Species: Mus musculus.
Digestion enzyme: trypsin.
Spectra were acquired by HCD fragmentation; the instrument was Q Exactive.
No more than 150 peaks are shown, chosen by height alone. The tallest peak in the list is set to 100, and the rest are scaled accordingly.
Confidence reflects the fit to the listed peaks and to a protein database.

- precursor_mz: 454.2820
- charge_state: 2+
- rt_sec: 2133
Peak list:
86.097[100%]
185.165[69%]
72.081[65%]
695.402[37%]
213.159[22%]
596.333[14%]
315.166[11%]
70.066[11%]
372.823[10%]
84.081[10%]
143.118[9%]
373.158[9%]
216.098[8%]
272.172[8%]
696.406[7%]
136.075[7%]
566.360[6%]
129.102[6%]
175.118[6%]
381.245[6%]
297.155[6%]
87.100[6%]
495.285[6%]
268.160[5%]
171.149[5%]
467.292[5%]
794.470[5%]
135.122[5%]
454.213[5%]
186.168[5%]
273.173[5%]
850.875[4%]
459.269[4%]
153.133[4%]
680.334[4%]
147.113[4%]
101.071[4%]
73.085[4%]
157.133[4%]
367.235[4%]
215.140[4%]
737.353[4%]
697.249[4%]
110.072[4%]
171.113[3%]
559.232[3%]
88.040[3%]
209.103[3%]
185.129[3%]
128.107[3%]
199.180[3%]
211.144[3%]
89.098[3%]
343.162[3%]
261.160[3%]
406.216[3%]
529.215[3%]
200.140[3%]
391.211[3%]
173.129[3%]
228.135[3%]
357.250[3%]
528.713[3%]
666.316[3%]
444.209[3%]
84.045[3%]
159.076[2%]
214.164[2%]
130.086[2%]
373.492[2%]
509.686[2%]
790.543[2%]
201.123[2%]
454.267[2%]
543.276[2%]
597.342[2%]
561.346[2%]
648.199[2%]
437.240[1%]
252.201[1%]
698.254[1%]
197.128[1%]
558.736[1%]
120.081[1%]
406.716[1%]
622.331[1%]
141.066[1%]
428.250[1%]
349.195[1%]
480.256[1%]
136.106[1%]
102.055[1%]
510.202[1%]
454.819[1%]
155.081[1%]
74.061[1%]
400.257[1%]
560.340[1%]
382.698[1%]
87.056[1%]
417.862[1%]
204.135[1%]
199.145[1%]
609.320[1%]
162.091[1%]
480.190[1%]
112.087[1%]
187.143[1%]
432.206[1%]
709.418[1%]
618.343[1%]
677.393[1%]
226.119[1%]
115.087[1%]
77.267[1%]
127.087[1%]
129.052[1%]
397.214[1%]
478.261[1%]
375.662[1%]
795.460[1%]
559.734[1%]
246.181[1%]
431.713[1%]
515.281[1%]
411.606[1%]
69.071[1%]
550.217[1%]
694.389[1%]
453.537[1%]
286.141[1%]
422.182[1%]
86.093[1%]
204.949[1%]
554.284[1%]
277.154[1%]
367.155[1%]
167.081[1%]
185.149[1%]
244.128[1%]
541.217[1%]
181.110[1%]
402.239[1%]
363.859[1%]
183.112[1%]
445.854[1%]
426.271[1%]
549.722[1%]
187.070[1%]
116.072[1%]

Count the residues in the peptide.
Residue count: 8.

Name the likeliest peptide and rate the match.
LVVTNLDK[Label:13C(6)] (very strong)

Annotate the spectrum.
- 86.097: L/I immonium
- 185.165: a2
- 72.081: V immonium
- 695.402: y6
- 213.159: b2
- 596.333: y5
- 315.166: VTN internal
- 216.098: TN internal
- 696.406: y6+i
- 381.245: y3
- 297.155: VTN-H2O internal
- 87.100: L/I immonium+i
- 495.285: y4
- 268.160: y2
- 171.149: VV-CO internal
- 794.470: y7
- 135.122: y1-H2O
- 186.168: a2+i
- 153.133: y1
- 73.085: V immonium+i
- 88.040: D immonium
- 343.162: NLD internal
- 200.140: NL-CO internal
- 173.129: VT-CO internal
- 228.135: NL internal
- 444.209: TNLD internal
- 214.164: b2+i
- 201.123: VT internal
- 597.342: y5+i
- 428.250: VTNL internal
- 136.106: y1-NH3
- 74.061: T immonium
- 87.056: N immonium
- 199.145: VV internal
- 677.393: y6-H2O
- 478.261: y4-NH3
- 183.112: VT-H2O internal